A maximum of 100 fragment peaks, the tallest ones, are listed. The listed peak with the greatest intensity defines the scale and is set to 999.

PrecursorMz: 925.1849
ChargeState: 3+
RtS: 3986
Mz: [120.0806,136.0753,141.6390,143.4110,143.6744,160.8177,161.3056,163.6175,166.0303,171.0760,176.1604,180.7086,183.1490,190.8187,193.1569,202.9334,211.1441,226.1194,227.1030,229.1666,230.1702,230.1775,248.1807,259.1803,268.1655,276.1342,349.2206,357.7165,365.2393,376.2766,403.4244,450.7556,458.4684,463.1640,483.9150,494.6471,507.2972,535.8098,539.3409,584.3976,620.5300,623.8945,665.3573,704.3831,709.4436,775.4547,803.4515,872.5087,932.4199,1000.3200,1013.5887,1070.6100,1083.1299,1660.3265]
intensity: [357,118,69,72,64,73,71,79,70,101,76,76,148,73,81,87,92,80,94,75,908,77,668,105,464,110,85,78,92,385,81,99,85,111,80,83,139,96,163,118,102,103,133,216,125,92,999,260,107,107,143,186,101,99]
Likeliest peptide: [TMT6plex]-ETPFVPIGMAGFAAIVAYGLYK[TMT6plex] - probable, 90%
PTMs: a TMT 6/10/11-plex tag on the N-terminus and a TMT 6/10/11-plex tag on K22 | Monoisotopic mass: 2772.5330 Da | Mass error: -0.1 ppm | Share of listed intensity explained: 52% | Bond coverage: 8 of 21 | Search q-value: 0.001 | Source protein: HIG1 domain family member 1A, mitochondrial (Higd1a, Q8VH49) | Location: 26-47 | Species: Rattus norvegicus | Precursor neutral mass: 2772.533 Da | Stretches of unproven order: E1-F4, P6-I7, M9-A17, G19-L20
Matched peaks: {"imm F": 120.0806, "imm Y": 136.0753, "cleaved tag": 230.1702, "int PIG": 268.1655, "int AGF": 276.1342, "y(1)": 376.2766, "y(2)": 539.3409, "b(4)": 704.3831, "y(4)": 709.4436, "a(5)": 775.4547, "b(5)": 803.4515, "y(5)": 872.5087, "b(7)": 1013.5887, "b(8)": 1070.6100}

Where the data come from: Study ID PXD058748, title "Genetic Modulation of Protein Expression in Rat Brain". Source organism: Rattus norvegicus. Recorded for this sample: material: whole brain. Protein cleavage by trypsin. The instrument in this experiment was Orbitrap Fusion; ions were fragmented by HCD.